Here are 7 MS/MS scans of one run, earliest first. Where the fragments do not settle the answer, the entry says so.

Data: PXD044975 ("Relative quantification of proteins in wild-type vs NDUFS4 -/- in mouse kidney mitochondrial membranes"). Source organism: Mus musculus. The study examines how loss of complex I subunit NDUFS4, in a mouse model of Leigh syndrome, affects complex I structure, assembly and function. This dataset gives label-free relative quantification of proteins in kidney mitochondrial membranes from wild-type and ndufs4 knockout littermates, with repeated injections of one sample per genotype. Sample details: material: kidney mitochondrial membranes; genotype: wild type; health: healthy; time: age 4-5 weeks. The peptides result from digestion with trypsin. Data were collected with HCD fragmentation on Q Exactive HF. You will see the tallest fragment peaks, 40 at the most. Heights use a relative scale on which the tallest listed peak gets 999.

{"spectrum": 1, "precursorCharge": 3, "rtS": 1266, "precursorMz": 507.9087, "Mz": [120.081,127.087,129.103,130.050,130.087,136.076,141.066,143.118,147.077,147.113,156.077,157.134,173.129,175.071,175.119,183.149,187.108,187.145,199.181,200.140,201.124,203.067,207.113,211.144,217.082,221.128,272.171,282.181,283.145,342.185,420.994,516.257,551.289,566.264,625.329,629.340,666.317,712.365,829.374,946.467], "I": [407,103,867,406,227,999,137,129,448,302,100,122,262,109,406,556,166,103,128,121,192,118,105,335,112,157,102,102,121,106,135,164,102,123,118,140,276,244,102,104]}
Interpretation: MPLATSTDHGHNLQ, 40%
Peaks accounted for: 130.050 -> y1-NH3, 147.077 -> y1, 342.185 -> b3

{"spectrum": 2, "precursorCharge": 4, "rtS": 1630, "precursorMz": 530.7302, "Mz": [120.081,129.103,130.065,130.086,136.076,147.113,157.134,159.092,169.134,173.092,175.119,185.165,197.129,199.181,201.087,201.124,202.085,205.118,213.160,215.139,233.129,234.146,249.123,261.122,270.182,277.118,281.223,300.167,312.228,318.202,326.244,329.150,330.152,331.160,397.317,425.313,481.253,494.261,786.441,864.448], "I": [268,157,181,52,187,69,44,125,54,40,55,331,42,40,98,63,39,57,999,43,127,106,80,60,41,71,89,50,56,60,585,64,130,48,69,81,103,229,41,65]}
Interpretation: EEEHHESTWSNPYPYSK, 60%
Peaks accounted for: 129.103 -> y1-H2O, 130.086 -> y1-NH3, 136.076 -> immonium Y, 147.113 -> y1, 159.092 -> immonium W, 234.146 -> y2, 494.261 -> y4

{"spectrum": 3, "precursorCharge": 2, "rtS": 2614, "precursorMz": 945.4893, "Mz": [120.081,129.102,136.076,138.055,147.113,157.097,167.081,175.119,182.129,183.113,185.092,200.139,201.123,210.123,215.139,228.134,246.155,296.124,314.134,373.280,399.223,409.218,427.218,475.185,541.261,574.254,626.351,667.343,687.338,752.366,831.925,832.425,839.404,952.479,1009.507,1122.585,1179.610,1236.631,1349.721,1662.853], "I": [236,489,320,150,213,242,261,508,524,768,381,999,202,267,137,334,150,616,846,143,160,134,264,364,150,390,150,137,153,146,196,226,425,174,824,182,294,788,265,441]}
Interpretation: QVPSELGGLGLSNTQYAR, 99%
Formula: C81H132N24O28
Calculated monoisotopic mass: 1888.9643 Da
Bond coverage: 12 of 17
Residues the ladder does not order: Q1-V2, P3-E5, N13-Q15
Peaks accounted for: 136.076 -> immonium Y, 157.097 -> PS-CO internal, 167.081 -> PS-H2O internal, 175.119 -> y1, 183.113 -> LS-H2O internal, 185.092 -> PS internal, 200.139 -> a2, 201.123 -> LS internal, 210.123 -> b2-H2O, 228.134 -> b2, 246.155 -> y2, 296.124 -> PSE-H2O internal, 314.134 -> PSE internal, 409.218 -> y3, 427.218 -> PSEL internal, 541.261 -> b5, 752.366 -> y6, 831.925 -> y16 2+, 832.425 -> y16 2+ isotope, 839.404 -> y7, 952.479 -> y8, 1009.507 -> y9, 1122.585 -> y10, 1179.610 -> y11, 1236.631 -> y12, 1349.721 -> y13, 1662.853 -> y16

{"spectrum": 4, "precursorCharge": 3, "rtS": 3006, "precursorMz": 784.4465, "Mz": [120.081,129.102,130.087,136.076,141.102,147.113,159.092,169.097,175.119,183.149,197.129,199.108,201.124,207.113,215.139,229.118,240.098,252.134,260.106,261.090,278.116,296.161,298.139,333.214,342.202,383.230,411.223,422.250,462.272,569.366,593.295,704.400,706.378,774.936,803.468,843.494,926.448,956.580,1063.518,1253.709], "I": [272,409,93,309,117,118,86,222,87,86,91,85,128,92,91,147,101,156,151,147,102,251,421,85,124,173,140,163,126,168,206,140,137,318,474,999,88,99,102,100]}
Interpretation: YAKVELVPPTPAEIPTAIQSVK, 90%
Formula: C109H179N25O32
Calculated monoisotopic mass: 2350.3148 Da
Bond coverage: 9 of 21
Residues the ladder does not order: Y1-V4, P8-T10, P11-E13, P15-Q19, S20-V21
Peaks accounted for: 129.102 -> y1-H2O, 130.087 -> y1-NH3, 136.076 -> immonium Y, 141.102 -> PA-CO internal, 147.113 -> y1, 169.097 -> PA internal, 197.129 -> VP internal, 199.108 -> PT internal, 201.124 -> VE-CO internal, 207.113 -> a2, 229.118 -> VE internal, 296.161 -> b5 2+, 298.139 -> PAE internal, 333.214 -> y3, 342.202 -> VEL internal, 383.230 -> IPTA internal, 411.223 -> PAEI internal, 422.250 -> y8 2+, 462.272 -> b4, 593.295 -> PPTPAE internal, 704.400 -> b6, 774.936 -> y15 2+, 803.468 -> b7, 843.494 -> y8, 956.580 -> y9, 1253.709 -> y12

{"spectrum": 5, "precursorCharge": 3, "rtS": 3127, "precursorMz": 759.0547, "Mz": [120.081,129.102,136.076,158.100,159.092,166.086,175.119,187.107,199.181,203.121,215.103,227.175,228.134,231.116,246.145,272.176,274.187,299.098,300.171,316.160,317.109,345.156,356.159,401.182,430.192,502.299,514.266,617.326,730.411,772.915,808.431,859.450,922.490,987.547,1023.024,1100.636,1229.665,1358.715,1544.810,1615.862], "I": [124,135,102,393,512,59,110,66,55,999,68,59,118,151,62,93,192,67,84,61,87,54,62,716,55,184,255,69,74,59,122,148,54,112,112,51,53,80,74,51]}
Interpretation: MVNSN[Deamidated]LASVEELKEIDVEVR, 90%
Formula: C96H163N25O36S
Calculated monoisotopic mass: 2274.1413 Da
Bond coverage: 15 of 19
Residues the ladder does not order: M1-V2, N5-L6, S8-V9, V17-E18
Peaks accounted for: 175.119 -> y1, 187.107 -> SV internal, 203.121 -> a2, 215.103 -> DV internal, 231.116 -> b2, 274.187 -> y2, 299.098 -> NSN[Deamidated]-H2O internal, 317.109 -> NSN[Deamidated] internal, 345.156 -> b3, 430.192 -> NSN[Deamidated]L internal, 502.299 -> y4, 617.326 -> y5, 730.411 -> y6, 772.915 -> y13 2+, 808.431 -> y14 2+, 859.450 -> y7, 922.490 -> y16 2+, 987.547 -> y8, 1023.024 -> y18 2+, 1100.636 -> y9, 1229.665 -> y10, 1358.715 -> y11, 1544.810 -> y13, 1615.862 -> y14

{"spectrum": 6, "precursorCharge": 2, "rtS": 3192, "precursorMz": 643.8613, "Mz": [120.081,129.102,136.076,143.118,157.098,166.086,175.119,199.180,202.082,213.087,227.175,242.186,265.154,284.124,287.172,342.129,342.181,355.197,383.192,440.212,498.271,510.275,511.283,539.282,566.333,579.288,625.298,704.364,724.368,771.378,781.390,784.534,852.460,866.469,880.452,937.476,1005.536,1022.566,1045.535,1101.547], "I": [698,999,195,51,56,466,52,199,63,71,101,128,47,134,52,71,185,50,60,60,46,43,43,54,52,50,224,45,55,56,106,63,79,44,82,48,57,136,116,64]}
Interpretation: LKPPFPADVGVF, 85%
Formula: C64H95N13O15
Calculated monoisotopic mass: 1285.7071 Da
Bond coverage: 5 of 11
Residues the ladder does not order: L1-K2, P3-F5, P6-D8, V9-G10
Peaks accounted for: 120.081 -> immonium F, 166.086 -> y1, 242.186 -> b2, 265.154 -> y2, 284.124 -> PAD internal, 342.181 -> PPF internal, 383.192 -> PADV internal, 440.212 -> PADVG internal, 510.275 -> PPFPA internal, 539.282 -> PADVGV internal, 566.333 -> b5-NH3, 625.298 -> PPFPAD internal, 704.364 -> y7, 866.469 -> b8, 1005.536 -> b10-NH3, 1022.566 -> b10, 1045.535 -> y10

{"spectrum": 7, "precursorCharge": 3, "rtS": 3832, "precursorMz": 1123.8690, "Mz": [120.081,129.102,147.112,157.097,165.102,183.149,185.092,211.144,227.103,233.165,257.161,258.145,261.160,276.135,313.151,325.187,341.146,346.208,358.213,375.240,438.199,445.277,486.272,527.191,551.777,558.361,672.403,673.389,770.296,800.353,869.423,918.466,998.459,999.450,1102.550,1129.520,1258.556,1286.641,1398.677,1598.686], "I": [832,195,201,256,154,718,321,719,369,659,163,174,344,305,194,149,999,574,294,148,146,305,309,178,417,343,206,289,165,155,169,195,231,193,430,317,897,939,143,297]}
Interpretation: FILDGWHEMEPENPLFQPSPSMN[Deamidated]NLVAQK, 50%; alternatively FILDGWHEMEPENPLFQPSPSMNN[Deamidated]LVAQK, 45%
The site of the modification is ambiguous.
Peaks accounted for (top candidate): 120.081 -> immonium F, 129.102 -> y1-H2O, 147.112 -> y1, 157.097 -> PS-CO internal, 183.149 -> PL-CO internal, 185.092 -> PS internal, 211.144 -> PL internal, 227.103 -> EP internal, 233.165 -> a2, 257.161 -> y2-H2O, 258.145 -> y2-NH3, 261.160 -> b2, 276.135 -> FQ internal, 313.151 -> QPS internal, 325.187 -> NPL internal, 341.146 -> PEN internal, 346.208 -> y3, 358.213 -> PLF internal, 438.199 -> PENP internal, 445.277 -> y4, 486.272 -> PLFQ internal, 527.191 -> HEME internal, 551.777 -> y10 2+, 558.361 -> y5, 672.403 -> y6, 869.423 -> b7, 918.466 -> y8, 998.459 -> b8, 999.450 -> y26 3+, 1102.550 -> y10, 1129.520 -> b9, 1258.556 -> b10, 1286.641 -> y12, 1598.686 -> b13